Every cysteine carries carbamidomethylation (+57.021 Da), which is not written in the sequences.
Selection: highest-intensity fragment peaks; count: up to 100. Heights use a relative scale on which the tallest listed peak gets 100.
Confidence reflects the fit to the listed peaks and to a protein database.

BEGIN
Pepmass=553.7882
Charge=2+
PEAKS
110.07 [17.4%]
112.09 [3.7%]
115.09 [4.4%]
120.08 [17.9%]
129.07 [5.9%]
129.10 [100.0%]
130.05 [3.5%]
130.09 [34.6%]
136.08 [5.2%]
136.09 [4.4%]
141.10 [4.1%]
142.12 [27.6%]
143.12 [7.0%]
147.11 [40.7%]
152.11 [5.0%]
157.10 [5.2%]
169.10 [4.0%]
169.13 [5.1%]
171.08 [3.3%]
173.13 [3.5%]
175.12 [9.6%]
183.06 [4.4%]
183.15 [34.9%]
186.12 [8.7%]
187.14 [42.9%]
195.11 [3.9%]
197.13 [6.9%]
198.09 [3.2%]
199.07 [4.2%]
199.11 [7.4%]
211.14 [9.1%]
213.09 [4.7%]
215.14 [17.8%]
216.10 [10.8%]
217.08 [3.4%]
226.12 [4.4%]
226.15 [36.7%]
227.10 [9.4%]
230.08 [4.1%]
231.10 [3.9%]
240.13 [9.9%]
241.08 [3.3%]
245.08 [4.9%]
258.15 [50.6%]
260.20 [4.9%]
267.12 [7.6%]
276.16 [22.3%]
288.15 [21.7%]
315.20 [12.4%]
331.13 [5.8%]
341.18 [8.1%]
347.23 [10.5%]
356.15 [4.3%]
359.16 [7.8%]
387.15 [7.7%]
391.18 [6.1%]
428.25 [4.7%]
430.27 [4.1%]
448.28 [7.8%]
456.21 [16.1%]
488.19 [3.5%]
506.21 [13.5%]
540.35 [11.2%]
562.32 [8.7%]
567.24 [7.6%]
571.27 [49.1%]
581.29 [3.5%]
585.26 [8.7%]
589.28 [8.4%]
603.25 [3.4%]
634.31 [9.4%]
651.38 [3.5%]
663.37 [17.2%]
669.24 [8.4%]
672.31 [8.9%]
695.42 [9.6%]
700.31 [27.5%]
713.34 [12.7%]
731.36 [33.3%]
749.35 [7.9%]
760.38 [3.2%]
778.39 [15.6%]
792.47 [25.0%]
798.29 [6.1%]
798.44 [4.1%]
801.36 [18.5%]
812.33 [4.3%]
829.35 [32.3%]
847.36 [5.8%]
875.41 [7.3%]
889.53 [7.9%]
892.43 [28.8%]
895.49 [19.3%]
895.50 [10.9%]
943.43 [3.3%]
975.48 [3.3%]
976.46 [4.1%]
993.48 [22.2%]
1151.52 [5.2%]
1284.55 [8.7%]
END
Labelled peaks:
- y1-18, 129.10
- a2, 187.14
- y1, 147.11
- y1-17, 130.09
- y8, 892.43
- y9, 993.48
- b2, 215.14
- y6, 663.37
- y7, 778.39
- y3, 347.23
- y5, 562.32
- y4, 448.28
- y8-17, 875.41
- b2-18, 197.13
- internal TND, 331.13
- y2, 260.20
- y4-18, 430.27
- y9-17, 976.46
- y9-18, 975.48
- y7-18, 760.38
Best match: ITNDTNTSLK - 0.99
Molecular formula: C45H79N13O19
Calculated monoisotopic mass: 1105.5615 Da
Mass error: +0.3 ppm
Explained intensity: 31%
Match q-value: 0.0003

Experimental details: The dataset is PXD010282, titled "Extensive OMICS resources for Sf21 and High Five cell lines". Species in the dataset: Spodoptera frugiperda and Trichoplusia ni. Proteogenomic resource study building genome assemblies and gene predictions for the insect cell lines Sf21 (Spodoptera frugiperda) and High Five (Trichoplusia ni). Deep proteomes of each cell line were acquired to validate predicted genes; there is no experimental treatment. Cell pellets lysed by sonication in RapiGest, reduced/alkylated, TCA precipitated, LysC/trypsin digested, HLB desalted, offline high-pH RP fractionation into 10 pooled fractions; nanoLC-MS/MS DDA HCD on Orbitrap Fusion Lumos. Experimental condition: strain: Sf21; material: cells; extract: tryptic peptides, high pH reversed-phase prefractionated; method: MaxQuant Andromeda peak list, HCD FTMS. Peptides were generated by digestion with trypsin. These are deconvoluted peaks, so an ion of higher charge, the precursor included, can appear at its 1+ m/z.